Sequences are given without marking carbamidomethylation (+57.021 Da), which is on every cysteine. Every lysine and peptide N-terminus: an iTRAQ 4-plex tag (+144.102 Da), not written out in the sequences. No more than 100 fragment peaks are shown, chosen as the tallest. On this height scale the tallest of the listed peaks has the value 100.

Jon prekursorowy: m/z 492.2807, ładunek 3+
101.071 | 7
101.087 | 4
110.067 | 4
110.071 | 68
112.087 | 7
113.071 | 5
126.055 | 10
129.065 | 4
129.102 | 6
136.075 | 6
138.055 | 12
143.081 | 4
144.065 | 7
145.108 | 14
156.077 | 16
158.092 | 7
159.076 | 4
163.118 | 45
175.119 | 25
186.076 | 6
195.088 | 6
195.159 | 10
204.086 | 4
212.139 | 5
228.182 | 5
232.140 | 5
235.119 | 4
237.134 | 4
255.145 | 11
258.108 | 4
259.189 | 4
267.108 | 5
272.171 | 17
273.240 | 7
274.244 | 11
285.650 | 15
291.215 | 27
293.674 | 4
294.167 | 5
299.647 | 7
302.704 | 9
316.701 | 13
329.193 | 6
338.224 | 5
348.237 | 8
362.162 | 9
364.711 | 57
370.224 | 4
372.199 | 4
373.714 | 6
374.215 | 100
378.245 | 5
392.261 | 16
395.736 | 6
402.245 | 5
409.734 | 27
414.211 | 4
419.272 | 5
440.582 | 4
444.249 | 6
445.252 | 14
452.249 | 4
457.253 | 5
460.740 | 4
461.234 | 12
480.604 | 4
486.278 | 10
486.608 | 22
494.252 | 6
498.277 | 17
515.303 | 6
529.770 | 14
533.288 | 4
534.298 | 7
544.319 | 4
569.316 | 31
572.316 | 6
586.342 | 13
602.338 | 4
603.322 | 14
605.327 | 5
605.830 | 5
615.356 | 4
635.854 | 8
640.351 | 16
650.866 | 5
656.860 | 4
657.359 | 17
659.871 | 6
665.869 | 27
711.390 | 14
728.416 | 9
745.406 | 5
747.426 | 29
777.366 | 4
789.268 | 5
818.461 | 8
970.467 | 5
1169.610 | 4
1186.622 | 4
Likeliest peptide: KAGSDAAASRPR
ID confidence: confident
Formula: C55[13C]6H107N21[15N]2O19 | Calculated monoisotopic mass: 1473.8256 Da | Bonds covered: 9 of 11 | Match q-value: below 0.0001 | Source protein: Large ribosomal subunit protein eL6 (Rpl6, P47911) | Residues: 18-29 | Residues whose order the peaks leave open: G3-S4, S9-R10
Interpreted peaks: 374.215 (b5++), 364.711 (y7++), 569.316 (y5-NH3), 747.426 (b5), 409.734 (b6++), 175.119 (y1), 486.608 (prec-NH3+++), 498.277 (y4-NH3), 272.171 (y2), 640.351 (y6-NH3), 445.252 (b7++), 711.390 (y7-NH3), 145.108 (tag ion), 529.770 (y11++), 586.342 (y5), 316.701 (b4++), 255.145 (y2-NH3), 486.278 (prec-H2O+++), 728.416 (y7), 818.461 (b6), 112.087 (R-NH3 immonium), 101.071 (internal AG-CO), 158.092 (y1-NH3), 494.252 (y10++), 329.193 (y6++), 515.303 (y4), 970.467 (y10-NH3), 650.866 (b11++), 602.338 (b10++), 258.108 (internal DAA), 293.674 (y5++), 143.081 (internal AA), 159.076 (internal AS), 129.065 (internal AG)

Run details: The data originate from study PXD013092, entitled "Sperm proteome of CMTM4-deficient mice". Sample source (organism): Mus musculus. Sample details: material: sperm; itraq mix: Cmtm4 knockout and wild type. Cleavage enzyme: trypsin. Spectra were acquired on Q Exactive.